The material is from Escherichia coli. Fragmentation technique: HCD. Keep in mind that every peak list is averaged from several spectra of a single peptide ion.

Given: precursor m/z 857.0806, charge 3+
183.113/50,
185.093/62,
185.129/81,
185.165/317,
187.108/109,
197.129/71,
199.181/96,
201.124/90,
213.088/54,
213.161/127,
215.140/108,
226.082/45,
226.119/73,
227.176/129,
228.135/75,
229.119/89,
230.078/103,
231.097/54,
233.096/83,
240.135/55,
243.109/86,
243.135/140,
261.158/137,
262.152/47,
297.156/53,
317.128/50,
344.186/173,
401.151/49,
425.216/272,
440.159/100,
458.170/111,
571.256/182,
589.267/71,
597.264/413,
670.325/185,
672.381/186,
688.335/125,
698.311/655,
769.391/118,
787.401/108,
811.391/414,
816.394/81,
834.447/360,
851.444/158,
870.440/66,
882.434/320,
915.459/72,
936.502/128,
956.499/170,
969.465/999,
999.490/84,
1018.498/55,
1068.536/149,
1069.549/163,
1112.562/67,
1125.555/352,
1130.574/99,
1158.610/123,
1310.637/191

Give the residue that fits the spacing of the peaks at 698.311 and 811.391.
Subtraction gives 113.080, which matches the residue mass of leucine or isoleucine (L/I) (113.084).

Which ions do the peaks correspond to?
262.152 y2; 425.216 y3; 597.264 y5; 698.311 y6; 811.391 y7; 882.434 y8; 969.465 y9; 1068.536 y10; 1125.555 y11; 1310.637 y13; 401.151 b4; 458.170 b5; 571.256 b6; 670.325 b7; 769.391 b8; 870.440 b9; 999.490 b10; 1112.562 b11; 440.159 b5-H2O; 183.113 VT-H2O internal; 185.129 AI internal; 185.165 LV-CO internal; 187.108 VS internal; 197.129 IT-H2O internal; 201.124 VT internal; 213.088 TE-H2O internal; 213.161 LV internal; 215.140 IT internal; 231.097 TE internal; 243.109 GQG internal; 243.135 EL internal; 344.186 TEL internal; 1069.549 y10 isotope

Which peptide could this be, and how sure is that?
E[Glu->pyro-Glu]MGTGLVVTELM[Oxidation]GQGVSAITGDYSR (very strong)

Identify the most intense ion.
m/z 969.465: y9, the last 9 residues (SAITGDYSR), charge 1+.